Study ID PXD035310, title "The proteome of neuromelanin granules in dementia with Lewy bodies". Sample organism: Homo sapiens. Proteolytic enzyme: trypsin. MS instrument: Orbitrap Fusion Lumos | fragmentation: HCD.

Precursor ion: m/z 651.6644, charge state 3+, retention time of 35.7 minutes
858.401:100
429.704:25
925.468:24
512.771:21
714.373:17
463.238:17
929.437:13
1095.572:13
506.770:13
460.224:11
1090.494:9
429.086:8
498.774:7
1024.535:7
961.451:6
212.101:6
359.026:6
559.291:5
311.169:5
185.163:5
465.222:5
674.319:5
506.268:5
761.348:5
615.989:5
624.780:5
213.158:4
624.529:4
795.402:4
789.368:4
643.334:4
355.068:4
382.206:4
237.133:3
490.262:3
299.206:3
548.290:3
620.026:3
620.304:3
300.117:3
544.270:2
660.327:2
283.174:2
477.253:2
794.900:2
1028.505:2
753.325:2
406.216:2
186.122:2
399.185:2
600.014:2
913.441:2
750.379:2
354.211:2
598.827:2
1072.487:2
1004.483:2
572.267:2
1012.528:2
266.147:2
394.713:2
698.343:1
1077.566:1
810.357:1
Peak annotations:
  460.224 y6
  559.291 y7
  674.319 y8
  761.348 y9
  858.401 y10
  429.704 y10++
  929.437 y11
  465.222 y11++
  1028.505 y12
  620.304 y14++
  299.206 b2
  643.334 b6
  714.373 b7
  406.216 b8++
  925.468 b9
  463.238 b9++
  1024.535 b10
  512.771 b10++
  1095.572 b11
  548.290 b11++
  1077.566 b11-H2O
  795.402 b17-H2O++
  212.101 internal PN
  300.117 internal PSD
  311.169 internal PNV
  382.206 internal APNV
  399.185 internal PSDV
Putative peptide: [+57.0215]-IKTDGAAPNVAPSDVGGGGGR (prob. 0.40); alternatively IK[+57.0215]TDGAAPNVAPSDVGGGGGR (prob. 0.20); alternatively another sequence or form (prob. 0.40)
Measured neutral mass: 1951.971 Da